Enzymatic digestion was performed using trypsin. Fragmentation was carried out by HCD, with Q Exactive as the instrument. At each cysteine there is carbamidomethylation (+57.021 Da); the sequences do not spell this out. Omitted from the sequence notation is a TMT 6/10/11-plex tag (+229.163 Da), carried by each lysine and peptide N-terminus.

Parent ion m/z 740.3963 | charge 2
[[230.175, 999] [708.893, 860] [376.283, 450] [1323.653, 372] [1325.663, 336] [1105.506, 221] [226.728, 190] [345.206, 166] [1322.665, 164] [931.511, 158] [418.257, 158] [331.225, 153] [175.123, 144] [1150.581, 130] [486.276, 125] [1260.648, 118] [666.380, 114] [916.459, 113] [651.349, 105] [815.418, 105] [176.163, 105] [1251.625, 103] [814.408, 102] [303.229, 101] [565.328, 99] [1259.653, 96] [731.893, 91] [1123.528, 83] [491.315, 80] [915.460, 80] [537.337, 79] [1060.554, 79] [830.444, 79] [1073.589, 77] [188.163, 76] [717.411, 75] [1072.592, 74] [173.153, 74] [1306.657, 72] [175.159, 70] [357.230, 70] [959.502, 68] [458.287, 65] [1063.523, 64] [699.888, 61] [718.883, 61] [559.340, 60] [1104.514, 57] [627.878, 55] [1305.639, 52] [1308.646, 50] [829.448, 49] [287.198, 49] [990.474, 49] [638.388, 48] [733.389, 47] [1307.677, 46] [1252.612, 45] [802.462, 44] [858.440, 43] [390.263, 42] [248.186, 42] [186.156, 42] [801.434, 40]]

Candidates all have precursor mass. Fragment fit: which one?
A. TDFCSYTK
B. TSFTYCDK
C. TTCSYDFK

(B)
b and y ion matches: 3 for A, 11 for B and 5 for C.

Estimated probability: 0.99
What each peak is:
whole tag 230.175
a1 303.229
b1 331.225
y1 376.283
a2 390.263
b2 418.257
y2 491.315
a3 537.337
b3 565.328
a4 638.388
y3 651.349
b4 666.380
precursor-NH3²⁺ 731.893
y4 814.408
y4 isotope 815.418
b5 829.448
y5 915.460
b7 1104.514